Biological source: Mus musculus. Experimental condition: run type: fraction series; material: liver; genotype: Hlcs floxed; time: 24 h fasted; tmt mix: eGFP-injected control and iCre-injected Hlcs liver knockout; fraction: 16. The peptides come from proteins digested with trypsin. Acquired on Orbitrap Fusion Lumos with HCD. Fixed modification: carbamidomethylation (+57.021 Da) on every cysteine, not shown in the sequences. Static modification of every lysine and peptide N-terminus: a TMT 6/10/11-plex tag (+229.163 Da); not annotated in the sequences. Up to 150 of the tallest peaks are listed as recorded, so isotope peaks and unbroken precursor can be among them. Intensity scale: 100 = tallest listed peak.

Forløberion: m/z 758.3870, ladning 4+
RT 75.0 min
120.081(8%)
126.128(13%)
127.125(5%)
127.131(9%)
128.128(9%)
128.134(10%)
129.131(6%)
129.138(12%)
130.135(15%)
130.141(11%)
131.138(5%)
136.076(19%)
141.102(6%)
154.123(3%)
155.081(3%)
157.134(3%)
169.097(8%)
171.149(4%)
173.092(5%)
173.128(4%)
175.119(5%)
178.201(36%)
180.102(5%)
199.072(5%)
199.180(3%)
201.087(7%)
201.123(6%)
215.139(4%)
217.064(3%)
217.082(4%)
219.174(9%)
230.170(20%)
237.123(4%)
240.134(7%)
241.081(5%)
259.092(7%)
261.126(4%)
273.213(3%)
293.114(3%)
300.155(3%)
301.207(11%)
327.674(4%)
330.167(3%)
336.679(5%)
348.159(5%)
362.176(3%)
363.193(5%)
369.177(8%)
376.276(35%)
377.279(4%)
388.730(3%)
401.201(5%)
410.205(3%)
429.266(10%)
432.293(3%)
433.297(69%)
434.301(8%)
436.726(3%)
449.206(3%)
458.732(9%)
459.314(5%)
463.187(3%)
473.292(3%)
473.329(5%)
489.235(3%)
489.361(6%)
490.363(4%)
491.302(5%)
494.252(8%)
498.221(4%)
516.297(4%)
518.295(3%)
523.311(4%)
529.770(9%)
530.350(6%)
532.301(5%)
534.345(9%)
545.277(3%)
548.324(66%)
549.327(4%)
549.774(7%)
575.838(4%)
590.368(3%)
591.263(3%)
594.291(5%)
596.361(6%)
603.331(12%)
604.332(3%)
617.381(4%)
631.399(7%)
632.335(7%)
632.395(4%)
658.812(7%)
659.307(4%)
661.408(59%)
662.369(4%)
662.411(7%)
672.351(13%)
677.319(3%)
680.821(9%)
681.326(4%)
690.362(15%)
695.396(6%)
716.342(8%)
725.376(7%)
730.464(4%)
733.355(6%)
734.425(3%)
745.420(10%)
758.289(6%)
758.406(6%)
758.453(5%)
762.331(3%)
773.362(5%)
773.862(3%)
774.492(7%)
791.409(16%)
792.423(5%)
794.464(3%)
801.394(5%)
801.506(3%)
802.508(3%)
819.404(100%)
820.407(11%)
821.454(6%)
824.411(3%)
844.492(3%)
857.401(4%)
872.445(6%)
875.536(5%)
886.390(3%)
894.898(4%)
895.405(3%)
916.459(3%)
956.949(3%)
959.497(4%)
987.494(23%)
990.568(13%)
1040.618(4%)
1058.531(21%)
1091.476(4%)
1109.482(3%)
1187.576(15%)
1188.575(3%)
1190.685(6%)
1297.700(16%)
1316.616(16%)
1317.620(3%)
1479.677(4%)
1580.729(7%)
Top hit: AQSSSEPAAEEYTLM(ox)SIDTIIN(deam)GK
Confidence in the match: very high
Next best: none
Mass error: +1.1 ppm
Explained intensity: 66%
Backbone bonds with an ion: 21 of 23
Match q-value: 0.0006
Protein: Glutamate--cysteine ligase catalytic subunit (Gclc, P97494)
Stretches of unproven order: L14-M15, S16-I17
Annotation:
* 819.40 = b6
* 433.30 = y2
* 548.32 = y3
* 661.41 = y4
* 376.28 = y1
* 987.49 = b8
* 1058.53 = b9
* 230.17 = tag ion
* 136.08 = Y immonium
* 791.41 = a6
* 1316.62 = b11
* 130.14 = reporter ion
* 690.36 = b5
* 1187.58 = b10
* 126.13 = reporter ion
* 990.57 = y7
* 672.35 = b5-H2O
* 129.14 = reporter ion
* 603.33 = b4
* 820.41 = b6 13C
* 301.21 = b1
* 130.14 = reporter ion
* 429.27 = b2
* 128.13 = reporter ion
* 127.13 = reporter ion
* 128.13 = reporter ion
* 369.18 = int EPAA
* 169.10 = int PA
* 434.30 = y2 13C
* 259.09 = int EE
* 240.13 = int PAA
* 662.41 = y4 13C
* 201.09 = int AE
* 1580.73 = b13
* 774.49 = y5
* 141.10 = int PA-CO
* 1190.69 = y9
* 129.13 = reporter ion
* 201.12 = int SI
* 801.39 = b6-H2O
* 348.16 = int LM(ox)S
* 127.13 = reporter ion
* 241.08 = int EE-H2O
* 131.14 = reporter ion
* 875.54 = y6
* 199.07 = int SE-H2O
* 173.09 = int AE-CO
* 498.22 = int PAAEE
* 217.08 = int SE
* 173.13 = int SI-CO
* 1479.68 = b12
* 959.50 = a8
* 215.14 = int TL
* 662.37 = a5
* 377.28 = y1 13C
* 549.33 = y3 13C
* 516.30 = b3
* 261.13 = int LM(ox)
* 463.19 = int M(ox)SID
* 330.17 = int IDT
* 449.21 = int TLM(ox)S
* 916.46 = b7
* 1317.62 = b11 13C
* 293.11 = int EY
* 362.18 = int TLM(ox)
* 1188.58 = b10 13C
* 273.21 = a1
* 604.33 = b4 13C